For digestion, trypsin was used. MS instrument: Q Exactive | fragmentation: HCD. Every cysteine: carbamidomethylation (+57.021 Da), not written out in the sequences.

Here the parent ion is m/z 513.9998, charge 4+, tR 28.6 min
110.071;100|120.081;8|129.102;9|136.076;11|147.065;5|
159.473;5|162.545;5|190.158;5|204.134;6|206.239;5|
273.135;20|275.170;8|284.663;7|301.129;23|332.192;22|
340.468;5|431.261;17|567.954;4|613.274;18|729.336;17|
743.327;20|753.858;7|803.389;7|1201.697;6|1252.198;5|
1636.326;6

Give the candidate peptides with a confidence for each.
HYFVEMDRFPYHVGAGK (0.99)

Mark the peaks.
ion	m/z
y2	204.134
y3	275.170
y4	332.192
y5	431.261
y6(2+)	284.663
y13(2+)	753.858
y14(2+)	803.389
b2	301.129
b9(2+)	613.274
b11(2+)	743.327
y1-H2O	129.102
a2	273.135
Imm-H	110.071
Imm-F	120.081
Imm-Y	136.076

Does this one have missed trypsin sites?
After R8; 1 in total.